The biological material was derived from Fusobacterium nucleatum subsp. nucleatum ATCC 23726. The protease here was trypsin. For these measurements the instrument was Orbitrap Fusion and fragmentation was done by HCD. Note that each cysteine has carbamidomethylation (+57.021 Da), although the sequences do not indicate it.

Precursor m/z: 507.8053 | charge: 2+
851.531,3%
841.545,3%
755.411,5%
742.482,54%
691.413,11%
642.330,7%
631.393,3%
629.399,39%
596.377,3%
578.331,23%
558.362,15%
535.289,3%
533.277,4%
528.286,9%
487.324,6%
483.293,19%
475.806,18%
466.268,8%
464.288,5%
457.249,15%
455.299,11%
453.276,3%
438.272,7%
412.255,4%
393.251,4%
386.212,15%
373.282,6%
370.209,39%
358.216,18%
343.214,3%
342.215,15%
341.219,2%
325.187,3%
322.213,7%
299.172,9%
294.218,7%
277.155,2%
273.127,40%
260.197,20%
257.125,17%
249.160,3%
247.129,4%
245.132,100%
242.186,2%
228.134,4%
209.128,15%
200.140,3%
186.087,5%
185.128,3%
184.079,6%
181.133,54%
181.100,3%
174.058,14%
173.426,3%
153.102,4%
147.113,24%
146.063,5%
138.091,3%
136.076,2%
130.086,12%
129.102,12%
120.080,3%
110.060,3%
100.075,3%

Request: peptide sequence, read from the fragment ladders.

The precursor has m/z 507.8053 and charge 2+, which gives a neutral mass of 1013.596 Da.

The y-ion series, read from the C-terminus, with a start of 19.018 (water plus a proton):
y1 147.113: +128.095 = K
y2 260.197: +113.084 = L/I
y3 373.282: +113.085 = L/I
y4 487.324: +114.042 = N
y5 558.362: +71.038 = A
y6 629.399: +71.037 = A
y7 742.482: +113.083 = L/I
y8 841.545: +99.063 = V
From the last y ion up to MH+: 173.06 = M with the terminal +42.01

Here is the b series, read from the N-terminus and starting from a proton (1.007):
b1 174.058: +173.051 = M with the terminal +42.01
b2 273.127: +99.069 = V
b3 386.212: +113.085 = L/I
b4 457.249: +71.037 = A
b5 528.286: +71.037 = A
b6 642.330: +114.044 = N
b7 755.411: +113.081 = L/I
End of the b ladder to MH+ - H2O: 241.18 = a gap that fits K + L/I (order open)

(+42.01)-MVIAANIIK matches; calculated mass 1013.594 Da. Caveat: nothing in these steps tells L from I.

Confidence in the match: fairly confident
Fragment matches: 147.113 = y1 | 260.197 = y2 | 373.282 = y3 | 487.324 = y4 | 558.362 = y5 | 629.399 = y6 | 742.482 = y7 | 841.545 = y8 | 174.058 = b1 | 273.127 = b2 | 386.212 = b3 | 457.249 = b4 | 528.286 = b5 | 642.330 = b6 | 755.411 = b7 | 129.102 = y1-H2O | 130.086 = y1-NH3 | 242.186 = y2-H2O | 146.063 = a1 | 245.132 = a2 | 358.216 = a3 | 185.128 = IA internal | 186.087 = AN internal | 200.140 = NI-CO internal | 228.134 = NI internal | 257.125 = AAN internal | 299.172 = ANI internal | 341.219 = NII internal | 370.209 = IAAN internal | 412.255 = ANII internal